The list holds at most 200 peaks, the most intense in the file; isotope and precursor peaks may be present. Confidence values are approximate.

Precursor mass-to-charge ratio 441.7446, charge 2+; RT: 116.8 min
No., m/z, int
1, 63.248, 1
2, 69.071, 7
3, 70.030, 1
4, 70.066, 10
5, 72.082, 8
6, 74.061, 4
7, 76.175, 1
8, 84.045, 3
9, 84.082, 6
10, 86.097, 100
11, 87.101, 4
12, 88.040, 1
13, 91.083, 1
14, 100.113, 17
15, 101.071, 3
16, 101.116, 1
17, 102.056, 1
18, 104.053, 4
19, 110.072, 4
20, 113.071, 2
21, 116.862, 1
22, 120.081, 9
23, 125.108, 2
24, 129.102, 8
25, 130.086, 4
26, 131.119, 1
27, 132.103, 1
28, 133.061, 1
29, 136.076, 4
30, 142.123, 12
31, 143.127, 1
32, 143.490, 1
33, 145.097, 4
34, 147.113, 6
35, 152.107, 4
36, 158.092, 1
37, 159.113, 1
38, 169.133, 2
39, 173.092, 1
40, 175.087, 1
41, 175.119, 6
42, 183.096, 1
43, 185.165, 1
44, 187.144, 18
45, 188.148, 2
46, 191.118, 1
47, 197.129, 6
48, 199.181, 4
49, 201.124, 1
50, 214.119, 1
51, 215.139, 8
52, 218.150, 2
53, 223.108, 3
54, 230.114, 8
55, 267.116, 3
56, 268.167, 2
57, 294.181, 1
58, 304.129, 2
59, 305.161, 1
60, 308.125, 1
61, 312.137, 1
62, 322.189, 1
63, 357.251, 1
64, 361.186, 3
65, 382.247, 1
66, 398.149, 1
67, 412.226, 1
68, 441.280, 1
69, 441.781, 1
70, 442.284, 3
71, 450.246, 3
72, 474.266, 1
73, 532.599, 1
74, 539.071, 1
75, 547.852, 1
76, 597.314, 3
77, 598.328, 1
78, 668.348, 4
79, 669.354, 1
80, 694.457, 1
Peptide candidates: {"ITAFQFR": 0.98}
Monoisotopic mass: 881.4759 Da
Intensity explained: 54%
Cleavages seen: 5 of 6
From protein: Thiamine-phosphate synthase (thiE, O25514)
Residues: 44-50
Organism: Helicobacter pylori
Observed mass: 881.475 Da
Order not fixed by the main ion series: I1-T2
Ions assigned:
| m/z | ion |
|---|---|
| 74.061 | immonium T |
| 84.045 | immonium Q-NH3 |
| 86.097 | immonium L/I |
| 87.101 | immonium L/I iso1 |
| 101.071 | immonium Q |
| 120.081 | immonium F |
| 145.097 | internal-TA-CO |
| 158.092 | y1-NH3 |
| 173.092 | internal-TA |
| 175.119 | y1 |
| 187.144 | a2 |
| 188.148 | a2 iso1 |
| 197.129 | b2-H2O |
| 215.139 | b2 |
| 268.167 | b3-H2O |
| 305.161 | y2-NH3 |
| 322.189 | y2 |
| 450.246 | y3 |
| 597.314 | y4 |
| 668.348 | y5 |
| 669.354 | y5 iso1 |

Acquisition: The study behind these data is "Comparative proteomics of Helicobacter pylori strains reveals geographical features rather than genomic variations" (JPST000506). Sample details: organism: Helicobacter pylori. Digestion: trypsin.